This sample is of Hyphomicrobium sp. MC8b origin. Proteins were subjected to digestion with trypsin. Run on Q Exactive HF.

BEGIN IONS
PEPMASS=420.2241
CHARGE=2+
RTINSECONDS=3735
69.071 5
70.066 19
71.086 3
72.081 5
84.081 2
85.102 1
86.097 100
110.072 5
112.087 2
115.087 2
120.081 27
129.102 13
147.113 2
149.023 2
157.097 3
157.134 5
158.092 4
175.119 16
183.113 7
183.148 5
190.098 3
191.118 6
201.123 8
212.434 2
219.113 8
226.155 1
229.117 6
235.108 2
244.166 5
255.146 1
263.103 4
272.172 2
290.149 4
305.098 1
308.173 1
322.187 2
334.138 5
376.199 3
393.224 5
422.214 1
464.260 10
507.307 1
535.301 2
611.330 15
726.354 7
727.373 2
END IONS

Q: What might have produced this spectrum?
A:
- IDFAAFR, 0.99

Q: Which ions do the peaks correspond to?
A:
imm L/I	86.097
imm F	120.081
y1	175.119
y5	611.330
y4	464.260
a2	201.123
int FA	219.113
y6	726.354
int FA-CO	191.118
b2	229.117
y3	393.224
int DFA	334.138
y1-NH3	158.092
int FAA	290.149
int DF	263.103
y3-NH3	376.199
int DF-CO	235.108
imm R-NH3	112.087
y2	322.187

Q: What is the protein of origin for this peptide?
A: Serine hydroxymethyltransferase (glyA, A0A1I7NFB8, Hyphomicrobium facile), residues 193 to 199; number of other genes with the same peptide: 1.

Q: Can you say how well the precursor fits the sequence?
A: Error in ppm: -0.1 (calculated m/z 420.2241).